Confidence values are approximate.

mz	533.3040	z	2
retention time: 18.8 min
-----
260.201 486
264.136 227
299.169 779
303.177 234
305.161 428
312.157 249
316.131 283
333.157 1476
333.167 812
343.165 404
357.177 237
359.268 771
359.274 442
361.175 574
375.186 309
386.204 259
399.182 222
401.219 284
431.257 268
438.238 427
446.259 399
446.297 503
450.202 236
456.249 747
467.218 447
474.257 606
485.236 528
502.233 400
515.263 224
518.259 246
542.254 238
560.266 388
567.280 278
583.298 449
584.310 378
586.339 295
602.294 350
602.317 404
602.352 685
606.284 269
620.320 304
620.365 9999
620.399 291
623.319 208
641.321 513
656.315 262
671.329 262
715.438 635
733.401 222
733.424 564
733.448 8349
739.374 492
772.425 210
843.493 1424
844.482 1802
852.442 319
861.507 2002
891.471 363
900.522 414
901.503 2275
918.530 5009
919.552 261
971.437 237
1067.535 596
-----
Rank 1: FGQLSSSVLK
Posterior probability: 99%
Monoisotopic mass: 1064.5866 Da; Precursor error: +6.4 ppm; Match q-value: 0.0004; Observed mass: 1064.593 Da
Interpreted peaks:
260.201  y2
305.161  a3
316.131  b3-NH3
333.157  b3
359.268  y3
361.175  internal SSSV
375.186  internal LSSS
386.204  internal GQLS
431.257  y8^2
446.297  y4
515.263  b5-H2O
602.294  b6-H2O
602.352  y6-H2O
620.365  y6
715.438  y7-H2O
733.448  y7
843.493  y8-H2O
844.482  y8-NH3
861.507  y8
900.522  y9-H2O
901.503  y9-NH3
918.530  y9

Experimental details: Digestion enzyme: trypsin. The measurements were made on timsTOF Pro.